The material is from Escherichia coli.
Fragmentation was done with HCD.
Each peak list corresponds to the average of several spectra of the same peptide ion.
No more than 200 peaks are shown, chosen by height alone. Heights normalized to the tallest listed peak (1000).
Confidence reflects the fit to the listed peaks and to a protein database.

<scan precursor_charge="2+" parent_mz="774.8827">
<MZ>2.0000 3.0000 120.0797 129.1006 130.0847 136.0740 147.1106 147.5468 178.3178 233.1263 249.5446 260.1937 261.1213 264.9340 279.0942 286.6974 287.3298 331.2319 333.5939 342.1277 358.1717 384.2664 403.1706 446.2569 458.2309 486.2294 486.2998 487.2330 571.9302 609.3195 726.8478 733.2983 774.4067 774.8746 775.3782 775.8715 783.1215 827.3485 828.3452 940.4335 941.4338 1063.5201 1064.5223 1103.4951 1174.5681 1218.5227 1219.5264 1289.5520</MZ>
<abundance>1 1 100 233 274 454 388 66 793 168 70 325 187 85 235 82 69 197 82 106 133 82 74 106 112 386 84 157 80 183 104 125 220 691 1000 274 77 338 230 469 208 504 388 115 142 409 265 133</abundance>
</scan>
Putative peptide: PPYQPDEIYDALK, 99%
Modified residues: none
Formula: C72H105N15O23
Theoretical neutral mass: 1547.7508 Da
Cleavages seen: 8 of 12
From protein: Ribosomal protein uL16 3-hydroxylase (roxA, P27431)
Residues: 286-298
Protein's organism: Escherichia coli
Order not fixed by the main ion series: P1-Y3, P5-E7
Annotated peaks: 129.10 = y1-H2O; 130.08 = y1-NH3; 136.07 = imm(Y); 147.11 = y1; 233.13 = internal PY-CO; 260.19 = y2; 261.12 = internal PY; 279.09 = internal YD; 331.23 = y3; 342.13 = internal PDE; 358.17 = b3; 446.26 = y4; 458.23 = a4; 486.23 = b4; 487.23 = b4 isotope; 609.32 = y5; 733.30 = internal PDEIYD; 774.87 = parent++; 775.38 = parent++ isotope; 775.87 = parent++ 2nd isotope; 827.35 = b7; 828.35 = b7 isotope; 940.43 = b8; 941.43 = b8 isotope; 1063.52 = y9; 1064.52 = y9 isotope; 1103.50 = b9; 1218.52 = b10; 1219.53 = b10 isotope; 1289.55 = b11